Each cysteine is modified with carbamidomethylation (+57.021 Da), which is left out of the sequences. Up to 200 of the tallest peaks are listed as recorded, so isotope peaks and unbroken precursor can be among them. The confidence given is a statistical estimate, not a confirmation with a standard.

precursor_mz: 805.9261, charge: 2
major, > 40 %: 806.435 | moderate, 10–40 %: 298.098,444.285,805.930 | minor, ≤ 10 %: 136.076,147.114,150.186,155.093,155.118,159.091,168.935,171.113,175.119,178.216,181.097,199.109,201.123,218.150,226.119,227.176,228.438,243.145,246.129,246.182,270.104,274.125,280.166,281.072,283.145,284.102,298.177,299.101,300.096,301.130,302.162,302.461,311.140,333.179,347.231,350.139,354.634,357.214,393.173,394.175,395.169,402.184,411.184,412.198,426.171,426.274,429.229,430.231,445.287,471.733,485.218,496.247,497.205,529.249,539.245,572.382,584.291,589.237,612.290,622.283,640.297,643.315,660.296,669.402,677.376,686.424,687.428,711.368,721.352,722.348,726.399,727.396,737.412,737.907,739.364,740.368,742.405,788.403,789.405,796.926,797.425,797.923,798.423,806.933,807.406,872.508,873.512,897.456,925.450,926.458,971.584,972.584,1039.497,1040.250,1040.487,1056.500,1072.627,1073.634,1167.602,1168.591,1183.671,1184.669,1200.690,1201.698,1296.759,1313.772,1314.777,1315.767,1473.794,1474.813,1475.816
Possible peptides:
1. HCLQTVWNKPTVK: 99%
Mods: only the fixed ones; Chemical formula: C72H115N21O19S; Monoisotopic mass: 1609.8399 Da; Backbone bonds with an ion: 12 of 12; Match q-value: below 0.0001; Protein match: Prosaposin (PSAP, P07602); Protein positions: 47-59; Residues whose order the peaks leave open: none
Fragment annotation:
* 147.114 = y1
* 246.182 = y2
* 347.231 = y3
* 444.285 = y4
* 572.382 = y5
* 686.424 = y6
* 872.508 = y7
* 971.584 = y8
* 1072.627 = y9
* 1200.690 = y10
* 1313.772 = y11
* 1473.794 = y12
* 737.412 = y12 2+
* 298.098 = b2
* 411.184 = b3
* 539.245 = b4
* 640.297 = b5
* 739.364 = b6
* 925.450 = b7
* 1039.497 = b8
* 1167.602 = b9
* 584.291 = b9 2+
* 426.274 = y4-H2O
* 669.402 = y6-NH3
* 1183.671 = y10-NH3
* 1296.759 = y11-NH3
* 393.173 = b3-H2O
* 622.283 = b5-H2O
* 721.352 = b6-H2O
* 270.104 = a2
* 711.368 = a6
* 796.926 = precursor-H2O 2+
* 797.425 = precursor-NH3 2+
* 805.930 = precursor 2+
* 171.113 = internal PT-CO
* 199.109 = internal PT
* 201.123 = internal TV
* 246.129 = internal CL-CO
* 274.125 = internal CL
* 280.166 = internal PTV-H2O
* 298.177 = internal PTV
* 301.130 = internal WN
* 402.184 = internal CLQ
* 429.229 = internal WNK
* 159.091 = imm(W)
* 299.101 = b2 M+1
* 394.175 = b3-H2O M+1
* 445.287 = y4 M+1
* 687.428 = y6 M+1
* 737.907 = y12 2+ M+1
* 740.368 = b6 M+1
* 797.923 = precursor-NH3 2+ M+1
* 798.423 = precursor-NH3 2+ M+2
* 873.512 = y7 M+1
* 926.458 = b7 M+1
* 972.584 = y8 M+1
* 1073.634 = y9 M+1
* 1184.669 = y10-NH3 M+1
* 1201.698 = y10 M+1
* 1314.777 = y11 M+1

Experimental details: This one is from Homo sapiens. The sample: material: retinal pigment epithelium, organelle-enriched fraction; clinical group: early AMD (Minnesota Grading System stage 2). Peptides were produced with trypsin as the protease. Acquisition instrument: Orbitrap Fusion Lumos.